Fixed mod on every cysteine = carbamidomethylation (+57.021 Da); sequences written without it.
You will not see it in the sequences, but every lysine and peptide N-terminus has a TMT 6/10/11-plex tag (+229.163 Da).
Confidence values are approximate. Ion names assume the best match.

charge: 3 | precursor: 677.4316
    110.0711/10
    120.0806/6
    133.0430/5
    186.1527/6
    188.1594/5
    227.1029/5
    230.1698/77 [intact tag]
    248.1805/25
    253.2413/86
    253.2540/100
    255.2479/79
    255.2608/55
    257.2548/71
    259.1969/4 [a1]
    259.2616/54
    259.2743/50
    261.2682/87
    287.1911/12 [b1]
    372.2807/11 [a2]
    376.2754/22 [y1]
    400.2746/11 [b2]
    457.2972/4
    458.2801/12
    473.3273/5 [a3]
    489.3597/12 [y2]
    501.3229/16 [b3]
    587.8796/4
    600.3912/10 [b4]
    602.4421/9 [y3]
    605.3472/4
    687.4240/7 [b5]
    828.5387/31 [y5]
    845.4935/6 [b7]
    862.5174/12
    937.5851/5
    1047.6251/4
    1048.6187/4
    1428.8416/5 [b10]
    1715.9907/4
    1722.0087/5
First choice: GLTVSGTKPELLK, 99%
PTMs: only the fixed ones
Theoretical neutral mass: 2029.2756 Da
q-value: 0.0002
Protein match: SAP domain-containing ribonucleoprotein (MGAL_10B071149, A0A8B6HJ30)
Organism: Mytilus galloprovincialis
Order not shown by the fragments: G6-T7, P9-E10

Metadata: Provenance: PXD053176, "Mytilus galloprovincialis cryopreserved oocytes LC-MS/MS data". Derived from Mytilus galloprovincialis. Recorded for this sample: material: oocytes; multiplexed conditions: seawater control, DMSO 1.5 M, ethylene glycol 1.5 M, each cryoprotectant with flash freezing or monitored slow freezing; fraction: 7. The proteins were cleaved with trypsin. The mass spectrometer was LTQ Orbitrap Elite.